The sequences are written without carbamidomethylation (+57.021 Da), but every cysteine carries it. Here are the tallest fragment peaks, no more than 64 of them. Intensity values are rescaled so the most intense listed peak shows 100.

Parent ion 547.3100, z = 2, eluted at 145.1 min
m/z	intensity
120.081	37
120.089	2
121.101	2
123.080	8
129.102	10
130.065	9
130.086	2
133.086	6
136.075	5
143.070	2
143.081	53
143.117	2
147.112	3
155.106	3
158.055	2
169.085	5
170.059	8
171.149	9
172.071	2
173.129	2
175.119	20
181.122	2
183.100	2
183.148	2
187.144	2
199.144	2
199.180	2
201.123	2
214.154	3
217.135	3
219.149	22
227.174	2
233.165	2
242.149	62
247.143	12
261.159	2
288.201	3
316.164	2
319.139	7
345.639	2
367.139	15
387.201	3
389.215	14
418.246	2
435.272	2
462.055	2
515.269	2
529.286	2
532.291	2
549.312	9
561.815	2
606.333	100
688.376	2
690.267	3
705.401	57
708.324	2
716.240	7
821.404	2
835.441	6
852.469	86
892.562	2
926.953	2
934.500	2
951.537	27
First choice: [Carbamyl]-VVFVGNFLR
How sure: almost certain
Formula: C52H80N14O12
Calculated mass: 1092.6080 Da
Precursor error: -2.3 ppm
Share of listed intensity explained: 78%
Backbone bonds with an ion: 8 of 8
Order not shown by the fragments: none
Annotated peaks: 606.333 y5+ | 852.469 y7+ | 242.149 b2+ | 705.401 y6+ | 143.081 b1+ | 120.081 imm(F) | 951.537 y8+ | 219.149 int. VF-CO | 175.119 y1+ | 389.215 b3+ | 247.143 int. VF | 549.312 y4+ | 319.139 int. GNF | 835.441 y7-NH3+ | 288.201 y2+ | 214.154 a2+ | 435.272 y3+ | 688.376 y6-NH3+ | 418.246 y3-NH3+ | 233.165 int. FL-CO | 261.159 int. FL | 172.071 int. GN | 532.291 y4-NH3+

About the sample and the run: In terms of species, the sample is from Homo sapiens. Sample conditions: run type: fraction series; strain: HEK293; material: cells; dose: 1 mg peptide; fraction: 04. Protease used: trypsin. These are HCD spectra.